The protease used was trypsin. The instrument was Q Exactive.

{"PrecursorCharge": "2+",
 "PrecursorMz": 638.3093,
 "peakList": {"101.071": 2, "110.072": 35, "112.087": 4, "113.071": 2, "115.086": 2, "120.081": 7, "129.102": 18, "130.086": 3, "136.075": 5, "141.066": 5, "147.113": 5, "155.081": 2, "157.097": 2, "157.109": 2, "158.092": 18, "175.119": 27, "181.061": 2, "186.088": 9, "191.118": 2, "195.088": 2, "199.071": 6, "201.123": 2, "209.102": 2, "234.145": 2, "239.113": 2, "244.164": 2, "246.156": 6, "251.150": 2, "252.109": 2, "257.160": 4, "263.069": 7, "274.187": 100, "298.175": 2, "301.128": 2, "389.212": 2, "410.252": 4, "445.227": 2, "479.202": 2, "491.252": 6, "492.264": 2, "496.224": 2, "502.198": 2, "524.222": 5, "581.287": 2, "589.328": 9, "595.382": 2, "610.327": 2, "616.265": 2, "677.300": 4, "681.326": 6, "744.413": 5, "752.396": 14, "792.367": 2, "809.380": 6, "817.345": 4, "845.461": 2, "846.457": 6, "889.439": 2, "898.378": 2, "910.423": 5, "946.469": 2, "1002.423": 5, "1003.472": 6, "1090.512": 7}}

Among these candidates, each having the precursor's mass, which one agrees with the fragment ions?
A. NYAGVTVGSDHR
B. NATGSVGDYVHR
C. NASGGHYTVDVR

Answer: C
Series b and y, matched ions: 2 for A, 4 for B and 13 for C.

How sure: confident
Peak identities: 110.072 is Imm-H, 112.087 is Imm-R-NH3, 136.075 is Imm-Y, 157.109 is y1-H2O, 158.092 is a2, 175.119 is y1, 186.088 is b2, 195.088 is GH internal, 201.123 is TV internal, 252.109 is GGH internal, 257.160 is y2-NH3, 274.187 is y2, 301.128 is HY internal, 389.212 is y3, 445.227 is y7^2+, 496.224 is a6, 524.222 is b6, 581.287 is y11^2+, 589.328 is y5, 752.396 is y6, 889.439 is y7, 946.469 is y8, 1002.423 is b10, 1090.512 is y10